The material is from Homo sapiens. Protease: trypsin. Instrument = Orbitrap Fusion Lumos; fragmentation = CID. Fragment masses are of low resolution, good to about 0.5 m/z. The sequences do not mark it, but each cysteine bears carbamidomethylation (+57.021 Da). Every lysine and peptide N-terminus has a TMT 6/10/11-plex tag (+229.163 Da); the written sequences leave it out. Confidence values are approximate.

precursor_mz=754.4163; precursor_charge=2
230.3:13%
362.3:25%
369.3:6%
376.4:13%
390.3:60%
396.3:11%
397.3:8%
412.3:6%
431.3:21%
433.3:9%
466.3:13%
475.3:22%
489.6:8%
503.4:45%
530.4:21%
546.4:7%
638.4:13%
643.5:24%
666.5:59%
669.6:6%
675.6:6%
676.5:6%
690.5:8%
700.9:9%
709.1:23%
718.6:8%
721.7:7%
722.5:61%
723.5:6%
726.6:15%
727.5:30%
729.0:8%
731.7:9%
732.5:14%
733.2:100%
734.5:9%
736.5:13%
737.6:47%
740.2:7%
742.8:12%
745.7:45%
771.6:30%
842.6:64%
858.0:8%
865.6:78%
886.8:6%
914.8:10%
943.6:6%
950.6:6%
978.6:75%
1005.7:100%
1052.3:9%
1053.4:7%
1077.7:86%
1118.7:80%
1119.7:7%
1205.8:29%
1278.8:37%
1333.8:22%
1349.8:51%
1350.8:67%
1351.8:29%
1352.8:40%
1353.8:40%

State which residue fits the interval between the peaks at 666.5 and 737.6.
Observed difference: 71.1. Matching residue: alanine (A). Residue mass: 71.0.

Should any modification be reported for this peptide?
No modification to report.

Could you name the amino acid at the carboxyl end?
R (arginine).

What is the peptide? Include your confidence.
CLYAQLVQQR
Assignment confidence: 99%

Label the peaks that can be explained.
362.3 is a1, 390.3 is b1, 431.3 is y3, 475.3 is a2, 503.4 is b2, 530.4 is y4, 638.4 is a3, 643.5 is y5, 666.5 is b3, 737.6 is b4, 745.7 is parent-H2O++, 771.6 is y6, 842.6 is y7, 865.6 is b5, 950.6 is a6, 978.6 is b6, 1005.7 is y8, 1077.7 is b7, 1118.7 is y9, 1119.7 is y9 iso1, 1205.8 is b8, 1333.8 is b9

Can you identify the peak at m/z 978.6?
m/z 978.6 is due to b6, that is, the first 6 residues (CLYAQL), charge 1+.